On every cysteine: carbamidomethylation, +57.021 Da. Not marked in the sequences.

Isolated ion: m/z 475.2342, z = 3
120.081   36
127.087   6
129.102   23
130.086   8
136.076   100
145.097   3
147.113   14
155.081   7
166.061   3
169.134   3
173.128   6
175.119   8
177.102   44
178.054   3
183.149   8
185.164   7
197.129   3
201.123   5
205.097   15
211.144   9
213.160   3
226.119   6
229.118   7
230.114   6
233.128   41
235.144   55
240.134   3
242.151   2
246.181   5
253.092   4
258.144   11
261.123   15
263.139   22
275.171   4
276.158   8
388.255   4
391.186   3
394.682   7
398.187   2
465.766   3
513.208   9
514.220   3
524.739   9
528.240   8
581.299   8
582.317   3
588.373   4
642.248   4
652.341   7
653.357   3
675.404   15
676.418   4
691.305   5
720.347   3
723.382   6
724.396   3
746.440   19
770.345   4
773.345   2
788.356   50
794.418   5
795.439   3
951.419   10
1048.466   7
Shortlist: {"YVLPYPYHDEK": "near certain, 99%"}
Mods: none; Calculated monoisotopic mass: 1422.6820 Da; Explained intensity: 61%; Backbone bonds with an ion: 8 of 10
Labelled peaks:
120.081   36 <none>
127.087   6 <none>
129.102   23 <y1-H2O>
130.086   8 <y1-NH3>
136.076   100 <imm Y>
145.097   3 <none>
147.113   14 <y1>
155.081   7 <none>
166.061   3 <none>
169.134   3 <none>
173.128   6 <none>
175.119   8 <none>
177.102   44 <none>
178.054   3 <none>
183.149   8 <int. LP-CO>
185.164   7 <int. VL-CO>
197.129   3 <none>
201.123   5 <none>
205.097   15 <none>
211.144   9 <int. LP>
213.160   3 <int. VL>
226.119   6 <none>
229.118   7 <none>
230.114   6 <none>
233.128   41 <int. PY-CO>
235.144   55 <a2>
240.134   3 <none>
242.151   2 <none>
246.181   5 <none>
253.092   4 <int. HD>
258.144   11 <y2-H2O>
261.123   15 <int. PY>
263.139   22 <b2>
275.171   4 <none>
276.158   8 <y2>
388.255   4 <none>
391.186   3 <none>
394.682   7 <y6 2+>
398.187   2 <none>
465.766   3 <none>
513.208   9 <int. PYHD>
514.220   3 <none>
524.739   9 <y8 2+>
528.240   8 <y4>
581.299   8 <none>
582.317   3 <none>
588.373   4 <none>
642.248   4 <int. PYHDE>
652.341   7 <none>
653.357   3 <none>
675.404   15 <none>
676.418   4 <none>
691.305   5 <y5>
720.347   3 <none>
723.382   6 <none>
724.396   3 <none>
746.440   19 <none>
770.345   4 <y6-H2O>
773.345   2 <none>
788.356   50 <y6>
794.418   5 <none>
795.439   3 <none>
951.419   10 <y7>
1048.466   7 <y8>

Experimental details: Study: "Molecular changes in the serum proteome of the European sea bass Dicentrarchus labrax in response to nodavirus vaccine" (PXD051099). Derived from Dicentrarchus labrax. The study characterises the serum proteome of European sea bass by shotgun proteomics and compares serum from fish vaccinated against red-spotted grouper nervous necrosis nodavirus (RGNNV) with serum from unvaccinated fish. Conditions of this sample: material: blood serum. Digest: trypsin. Analysis was carried out on Orbitrap Exploris 480.